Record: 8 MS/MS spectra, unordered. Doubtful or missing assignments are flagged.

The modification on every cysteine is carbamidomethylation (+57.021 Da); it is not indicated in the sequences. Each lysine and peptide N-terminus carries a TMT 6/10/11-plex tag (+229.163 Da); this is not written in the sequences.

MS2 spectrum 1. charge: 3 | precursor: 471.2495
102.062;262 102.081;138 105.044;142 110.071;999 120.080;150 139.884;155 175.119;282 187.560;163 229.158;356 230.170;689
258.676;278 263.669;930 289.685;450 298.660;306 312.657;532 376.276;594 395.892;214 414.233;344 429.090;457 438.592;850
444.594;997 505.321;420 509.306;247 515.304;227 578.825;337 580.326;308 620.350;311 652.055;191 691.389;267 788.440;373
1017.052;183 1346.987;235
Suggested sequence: ARS[Phospho]PADEK
Probability: 0.99
Elemental formula: C51[13C]8H101N14[15N]2O21P | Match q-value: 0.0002
Matched peaks:
b2 2+	229.16
whole tag	230.17
b3-H3PO4 2+	263.67
b3 2+	312.66
y1	376.28
parent-H3PO4 3+	438.59
y2	505.32
y3	620.35
y4	691.39
y5	788.44

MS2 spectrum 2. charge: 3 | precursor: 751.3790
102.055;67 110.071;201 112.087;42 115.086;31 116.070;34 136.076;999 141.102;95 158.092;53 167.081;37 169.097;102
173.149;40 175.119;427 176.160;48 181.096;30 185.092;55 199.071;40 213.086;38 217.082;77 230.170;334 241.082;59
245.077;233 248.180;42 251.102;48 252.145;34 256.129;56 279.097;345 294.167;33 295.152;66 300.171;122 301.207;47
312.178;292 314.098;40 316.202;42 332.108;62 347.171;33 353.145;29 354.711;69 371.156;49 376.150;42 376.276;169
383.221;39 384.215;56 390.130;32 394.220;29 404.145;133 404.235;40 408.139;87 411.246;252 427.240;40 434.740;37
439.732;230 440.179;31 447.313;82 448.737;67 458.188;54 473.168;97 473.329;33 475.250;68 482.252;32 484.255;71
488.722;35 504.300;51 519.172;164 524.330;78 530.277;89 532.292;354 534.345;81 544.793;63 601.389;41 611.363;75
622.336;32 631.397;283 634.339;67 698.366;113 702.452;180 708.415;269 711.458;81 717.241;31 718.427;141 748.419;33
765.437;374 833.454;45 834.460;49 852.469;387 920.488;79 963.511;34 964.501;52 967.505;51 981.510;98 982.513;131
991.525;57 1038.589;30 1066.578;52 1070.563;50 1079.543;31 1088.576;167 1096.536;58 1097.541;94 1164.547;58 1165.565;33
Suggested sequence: SSQPS[Phospho]PTAVPASDSPSAK
Probability: 0.95
Close rivals: SSQPSPT[Phospho]AVPASDSPSAK (confidence 0.05)
Elemental formula: C87[13C]8H157N22[15N]2O36P | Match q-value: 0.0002 | Protein's organism: Rattus norvegicus
Matched peaks for the leading candidate:
whole tag	230.17
y4 2+	316.20
y1	376.28
b2	404.24
y2	447.31
a3	504.30
b3	532.29
y3	534.35
y9 2+	544.79
y4	631.40
b5-H3PO4	698.37
y5	718.43
y6	833.45
y7	920.49
b8-H3PO4	967.51
y8	991.53
b9-H3PO4	1066.58
y9-H2O	1070.56
y9	1088.58
b9	1164.55

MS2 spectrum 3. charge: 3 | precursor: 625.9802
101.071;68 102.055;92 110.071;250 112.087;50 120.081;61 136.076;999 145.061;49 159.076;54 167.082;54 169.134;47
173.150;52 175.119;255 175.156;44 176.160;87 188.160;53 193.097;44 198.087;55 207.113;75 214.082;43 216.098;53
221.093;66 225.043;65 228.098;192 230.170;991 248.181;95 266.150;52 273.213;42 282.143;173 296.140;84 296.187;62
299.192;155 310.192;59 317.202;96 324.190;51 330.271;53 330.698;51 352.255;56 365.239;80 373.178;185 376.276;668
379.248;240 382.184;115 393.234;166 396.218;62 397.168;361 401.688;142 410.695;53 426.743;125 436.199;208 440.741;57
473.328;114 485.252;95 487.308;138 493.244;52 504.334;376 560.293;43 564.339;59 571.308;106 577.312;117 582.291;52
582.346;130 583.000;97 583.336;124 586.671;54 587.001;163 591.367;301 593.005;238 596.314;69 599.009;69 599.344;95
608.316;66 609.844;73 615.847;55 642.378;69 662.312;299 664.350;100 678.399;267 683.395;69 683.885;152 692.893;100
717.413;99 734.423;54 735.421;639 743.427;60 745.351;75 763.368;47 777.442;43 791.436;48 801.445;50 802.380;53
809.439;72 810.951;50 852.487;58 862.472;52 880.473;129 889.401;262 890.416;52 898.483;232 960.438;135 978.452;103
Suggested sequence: S[Phospho]PPATGSAYGSSQK
Probability: 0.99
Elemental formula: C72[13C]8H129N18[15N]2O29P | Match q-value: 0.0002
Matched peaks:
Imm-Q	101.07
Imm-Y	136.08
int. GS	145.06
int. TG	159.08
int. YG-CO	193.10
int. SQ-H2O	198.09
int. SQ	216.10
int. YG	221.09
whole tag	230.17
int. PPA	266.15
y3 2+	296.19
y4-H2O 2+	330.70
y1	376.28
b1	397.17
y6-H2O 2+	440.74
y2-NH3	487.31
y2	504.33
b4-H3PO4	564.34
y3	591.37
b4	662.31
y4	678.40
y5-H2O	717.41
y5	735.42
b5-H2O	745.35
b7-H3PO4	809.44
b8-H3PO4	880.47
b7-H2O	889.40
y6	898.48
b8-H2O	960.44
b8	978.45

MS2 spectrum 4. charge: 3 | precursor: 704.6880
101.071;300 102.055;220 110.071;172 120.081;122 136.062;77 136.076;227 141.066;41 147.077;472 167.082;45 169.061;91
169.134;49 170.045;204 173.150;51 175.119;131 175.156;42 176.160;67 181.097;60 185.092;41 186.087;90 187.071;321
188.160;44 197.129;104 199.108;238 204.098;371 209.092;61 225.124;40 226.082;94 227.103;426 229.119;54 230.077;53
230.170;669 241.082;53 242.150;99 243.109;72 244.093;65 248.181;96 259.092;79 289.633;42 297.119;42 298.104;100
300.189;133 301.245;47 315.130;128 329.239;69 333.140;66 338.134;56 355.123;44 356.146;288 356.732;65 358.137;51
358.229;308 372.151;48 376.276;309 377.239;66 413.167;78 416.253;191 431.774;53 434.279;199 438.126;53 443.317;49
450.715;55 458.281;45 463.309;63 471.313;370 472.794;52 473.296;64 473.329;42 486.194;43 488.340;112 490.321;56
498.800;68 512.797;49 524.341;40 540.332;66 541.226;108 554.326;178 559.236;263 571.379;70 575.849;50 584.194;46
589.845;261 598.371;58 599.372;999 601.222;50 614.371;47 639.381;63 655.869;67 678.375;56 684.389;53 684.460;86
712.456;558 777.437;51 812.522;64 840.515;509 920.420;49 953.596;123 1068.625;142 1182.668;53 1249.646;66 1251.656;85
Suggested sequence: QLQIQIDNQNEPEEGQ
Probability: 0.99
Elemental formula: C85[13C]4H143N24[15N]O34 | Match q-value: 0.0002 | Protein's organism: Rattus norvegicus
Matched peaks:
Imm-Q	101.07
Imm-E	102.06
y1	147.08
y2-H2O	186.09
y2-NH3	187.07
y2	204.10
whole tag	230.17
y3-H2O	315.13
y3	333.14
int. EPE-H2O	338.13
int. EPE	356.15
int. DNQ	358.14
b1	358.23
int. QNE	372.15
int. PEEG	413.17
a2	443.32
b2	471.31
int. NQNE	486.19
y5-H2O	541.23
y5	559.24
a3	571.38
b3	599.37
a4	684.46
b4	712.46
a5	812.52
b5	840.52
b6	953.60
b7	1068.63
b8	1182.67

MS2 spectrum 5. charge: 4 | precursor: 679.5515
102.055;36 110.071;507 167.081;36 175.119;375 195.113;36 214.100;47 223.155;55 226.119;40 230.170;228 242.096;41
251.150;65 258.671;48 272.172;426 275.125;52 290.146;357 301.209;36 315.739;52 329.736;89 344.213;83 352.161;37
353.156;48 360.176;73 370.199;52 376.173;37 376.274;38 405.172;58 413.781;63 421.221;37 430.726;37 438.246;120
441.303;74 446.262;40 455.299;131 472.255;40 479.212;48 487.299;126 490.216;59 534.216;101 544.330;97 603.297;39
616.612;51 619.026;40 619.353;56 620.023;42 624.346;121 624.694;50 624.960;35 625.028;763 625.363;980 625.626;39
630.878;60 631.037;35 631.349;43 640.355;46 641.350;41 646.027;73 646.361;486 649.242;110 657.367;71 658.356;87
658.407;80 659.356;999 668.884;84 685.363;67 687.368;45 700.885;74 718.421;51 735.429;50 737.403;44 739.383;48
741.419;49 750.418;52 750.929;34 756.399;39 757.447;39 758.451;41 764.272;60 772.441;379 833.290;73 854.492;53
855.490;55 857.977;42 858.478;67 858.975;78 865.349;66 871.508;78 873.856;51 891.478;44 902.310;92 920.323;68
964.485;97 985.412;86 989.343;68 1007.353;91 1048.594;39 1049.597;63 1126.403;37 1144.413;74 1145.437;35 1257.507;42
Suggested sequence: NTVDLVNTHHLHSSS[Phospho]DDEDDR
Probability: 0.65
Close rivals: NTVDLVNTHHLHSS[Phospho]SDDEDDR (confidence 0.25); NTVDLVNTHHLHS[Phospho]SSDDEDDR (confidence 0.05)
Protein's organism: Rattus norvegicus
Matched peaks for the leading candidate:
Imm-E	102.06
Imm-H	110.07
y1	175.12
whole tag	230.17
y2	290.15
b1	344.21
int. NTH	353.16
int. THH	376.17
y3	405.17
int. NTHH	490.22
y4	534.22
b3	544.33
b4-H2O	641.35
y5	649.24
b4	659.36
b11 2+	737.40
y6	764.27
b5	772.44
y7-H3PO4	833.29
b6	871.51
y15-H3PO4 2+	873.86
y8-H3PO4	920.32
y9-H3PO4	1007.35
y10-H3PO4	1144.41
y11-H3PO4	1257.51

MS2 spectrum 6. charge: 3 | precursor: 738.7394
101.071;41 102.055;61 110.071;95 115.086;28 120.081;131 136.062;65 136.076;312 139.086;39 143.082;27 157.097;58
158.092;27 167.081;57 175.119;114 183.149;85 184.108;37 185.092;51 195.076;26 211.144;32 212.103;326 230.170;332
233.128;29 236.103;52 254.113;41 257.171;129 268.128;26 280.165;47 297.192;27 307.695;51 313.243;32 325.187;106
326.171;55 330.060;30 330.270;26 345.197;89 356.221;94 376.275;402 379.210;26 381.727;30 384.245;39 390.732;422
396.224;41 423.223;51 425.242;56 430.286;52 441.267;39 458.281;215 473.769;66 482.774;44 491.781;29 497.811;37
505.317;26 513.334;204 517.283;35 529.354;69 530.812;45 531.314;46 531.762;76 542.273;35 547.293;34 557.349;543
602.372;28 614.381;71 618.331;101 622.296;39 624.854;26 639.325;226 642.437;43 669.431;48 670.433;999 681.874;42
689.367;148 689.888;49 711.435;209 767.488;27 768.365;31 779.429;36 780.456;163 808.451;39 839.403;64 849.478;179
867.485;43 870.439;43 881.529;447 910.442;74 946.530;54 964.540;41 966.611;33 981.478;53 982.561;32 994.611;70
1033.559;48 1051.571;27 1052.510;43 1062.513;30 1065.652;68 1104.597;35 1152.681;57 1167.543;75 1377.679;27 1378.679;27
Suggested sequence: DLVLPNLASPSS[Phospho]PTHK
Probability: 0.98
Elemental formula: C90[13C]8H163N22[15N]2O31P | Protein's organism: Rattus norvegicus
Matched peaks:
Imm-H	110.07
int. SP-CO	157.10
int. SP-H2O	167.08
int. LP-CO	183.15
int. PN-CO	184.11
int. SP	185.09
int. LP	211.14
int. PN	212.10
whole tag	230.17
y2 2+	257.17
y3 2+	307.70
int. LPN	325.19
b1	345.20
y4 2+	356.22
y1	376.28
y5-H3PO4 2+	390.73
int. PNLA	396.22
a2	430.29
b2	458.28
y7-H3PO4 2+	482.77
y2	513.33
a3	529.35
y7 2+	531.76
b3	557.35
y3	614.38
a4	642.44
b4	670.43
y4	711.44
b5	767.49
y5-H3PO4	780.46
y6-H3PO4	867.49
b6	881.53
y7-H3PO4	964.54
b7	994.61
y8-H3PO4	1051.57
y7	1062.51
b8	1065.65
b9	1152.68

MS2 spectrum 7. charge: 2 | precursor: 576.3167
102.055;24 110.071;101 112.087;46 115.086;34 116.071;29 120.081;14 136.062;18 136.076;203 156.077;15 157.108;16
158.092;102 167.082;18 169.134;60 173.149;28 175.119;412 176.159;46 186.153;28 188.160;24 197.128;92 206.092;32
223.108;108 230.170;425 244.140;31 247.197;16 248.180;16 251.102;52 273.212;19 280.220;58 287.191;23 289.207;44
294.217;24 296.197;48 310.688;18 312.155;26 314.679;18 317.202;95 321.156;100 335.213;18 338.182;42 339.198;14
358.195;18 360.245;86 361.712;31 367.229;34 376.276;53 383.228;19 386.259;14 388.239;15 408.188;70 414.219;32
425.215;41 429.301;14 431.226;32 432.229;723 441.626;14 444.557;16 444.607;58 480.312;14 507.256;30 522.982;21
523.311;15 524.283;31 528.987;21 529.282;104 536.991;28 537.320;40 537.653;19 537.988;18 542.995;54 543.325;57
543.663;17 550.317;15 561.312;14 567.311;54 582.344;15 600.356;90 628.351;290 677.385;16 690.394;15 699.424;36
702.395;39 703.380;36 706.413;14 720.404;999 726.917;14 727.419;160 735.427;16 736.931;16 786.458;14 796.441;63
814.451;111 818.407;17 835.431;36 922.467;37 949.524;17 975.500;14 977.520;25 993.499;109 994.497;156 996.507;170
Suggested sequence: SDPVVSYR
Probability: 0.99
Elemental formula: C48[13C]4H83N12[15N]O16 | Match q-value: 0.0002
Matched peaks:
Imm-R-NH3	112.09
Imm-Y	136.08
y1-H2O	157.11
y1-NH3	158.09
int. PV-CO	169.13
y1	175.12
int. PV	197.13
int. SY-CO	223.11
whole tag	230.17
int. SY	251.10
a1	289.21
int. PVV	296.20
int. DPV	312.16
b1	317.20
y2-NH3	321.16
y2	338.18
int. PVVS	383.23
y3-NH3	408.19
b2-H2O	414.22
y3	425.22
b2	432.23
y4-NH3	507.26
y4	524.28
b3	529.28
parent-H2O 2+	567.31
a4	600.36
b4	628.35
a5	699.42
y6-H2O	702.40
y6-NH3	703.38
y6	720.40
b5	727.42
a6	786.46
b6-H2O	796.44
b6	814.45
y7-NH3	818.41
y7	835.43
a7	949.52
b7	977.52

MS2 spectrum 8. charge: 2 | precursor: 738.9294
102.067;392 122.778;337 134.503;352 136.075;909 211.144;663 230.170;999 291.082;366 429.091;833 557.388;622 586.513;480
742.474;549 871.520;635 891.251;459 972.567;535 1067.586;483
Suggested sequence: LLTGQETPLYI
Probability: 0.90
Elemental formula: C66[13C]4H114N13[15N]O20 | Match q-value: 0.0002 | Protein's organism: Rattus norvegicus
Matched peaks:
Imm-Y	136.08
whole tag	230.17
b3	557.39
b5	742.47
b6	871.52
b7	972.57

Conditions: Origin (species): Rattus norvegicus. The study asks how glucose stimulation changes protein phosphorylation and kinase activity over time in insulin-secreting rat beta-cells. INS-1E cells were exposed to high glucose (16.7 mM) or kept at low glucose (2.5 mM) for 5, 30 and 60 min. Samples were TMT10plex-multiplexed, so each run holds several conditions, and both phospho-enriched and non-enriched fractions were analysed. Protein cleavage by trypsin. Mass spectrometer: LTQ Orbitrap Elite.